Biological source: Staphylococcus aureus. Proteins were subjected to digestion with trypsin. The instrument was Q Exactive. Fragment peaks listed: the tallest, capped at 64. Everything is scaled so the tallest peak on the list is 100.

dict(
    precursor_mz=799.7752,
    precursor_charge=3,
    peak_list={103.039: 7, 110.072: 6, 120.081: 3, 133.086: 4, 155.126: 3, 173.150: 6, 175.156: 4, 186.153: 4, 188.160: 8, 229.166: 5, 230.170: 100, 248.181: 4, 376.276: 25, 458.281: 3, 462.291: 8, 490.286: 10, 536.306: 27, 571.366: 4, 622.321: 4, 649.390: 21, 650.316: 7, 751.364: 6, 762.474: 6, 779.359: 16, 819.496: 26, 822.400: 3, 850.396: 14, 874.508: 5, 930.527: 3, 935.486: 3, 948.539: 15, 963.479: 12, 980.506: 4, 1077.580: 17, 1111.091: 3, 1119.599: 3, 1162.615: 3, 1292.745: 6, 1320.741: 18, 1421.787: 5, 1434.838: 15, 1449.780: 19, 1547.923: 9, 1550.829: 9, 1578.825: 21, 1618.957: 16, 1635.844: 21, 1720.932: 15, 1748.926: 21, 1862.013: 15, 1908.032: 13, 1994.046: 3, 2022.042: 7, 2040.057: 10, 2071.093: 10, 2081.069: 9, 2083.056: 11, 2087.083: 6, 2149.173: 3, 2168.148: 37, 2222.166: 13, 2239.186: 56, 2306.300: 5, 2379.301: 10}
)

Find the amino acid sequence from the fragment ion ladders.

Converting the precursor at m/z 799.7752 (3+) to neutral mass gives 2396.304 Da.

The y-ion series, read from the C-terminus, with a start of 19.018 (water plus a proton):
y1 376.276: +357.258 = K(+229.16)
y2 536.306: +160.030 = C(+57.02)
y3 649.390: +113.084 = L/I
y4 762.474: +113.084 = L/I
y5 819.496: +57.022 = G
y6 948.539: +129.043 = E
y7 1077.580: +129.041 = E
y8 1434.838: +357.258 = K(+229.16)
y9 1547.923: +113.085 = L/I
y10 1618.957: +71.034 = A
y12 1908.032: +289.075 = a gap consistent with C(+57.02) + E
y13 2071.093: +163.061 = Y
Mass difference, last y ion to MH+: 326.22 = P with the terminal +229.16

b series, read from the N-terminus, beginning at a proton (1.007):
b2 490.286: +489.279 = a gap consistent with L/I + M(+15.99), or P + Y, after taking off the terminal +229.16
b3 650.316: +160.030 = C(+57.02)
b4 779.359: +129.043 = E
b5 850.396: +71.037 = A
b6 963.479: +113.083 = L/I
b7 1320.741: +357.262 = K(+229.16)
b8 1449.780: +129.039 = E
b9 1578.825: +129.045 = E
b10 1635.844: +57.019 = G
b11 1748.926: +113.082 = L/I
b12 1862.013: +113.087 = L/I
b13 2022.042: +160.029 = C(+57.02)
Gap from the last b ion to MH+ - H2O: 357.26 = K(+229.16)

Record: peptide [TMT6plex]-PYC[Carbamidomethyl]EALK[TMT6plex]EEGLLC[Carbamidomethyl]K[TMT6plex], matched; mass 2396.305 Da, calculated. Telling L from I takes more than these masses.

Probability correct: 99%
Peak annotations: whole tag at 230.170, y1 at 376.276, a2 at 462.291, b2 at 490.286, y2 at 536.306, a3 at 622.321, y3 at 649.390, b3 at 650.316, a4 at 751.364, y4 at 762.474, b4 at 779.359, y5 at 819.496, a5 at 822.400, b5 at 850.396, y11++ at 874.508, y6-H2O at 930.527, a6 at 935.486, y6 at 948.539, b6 at 963.479, y7 at 1077.580, a7 at 1292.745, b7 at 1320.741, a8 at 1421.787, y8 at 1434.838, b8 at 1449.780, y9 at 1547.923, a9 at 1550.829, b9 at 1578.825, y10 at 1618.957, b10 at 1635.844, a11 at 1720.932, b11 at 1748.926, b12 at 1862.013, y12 at 1908.032, a13 at 1994.046, b13 at 2022.042, y13 at 2071.093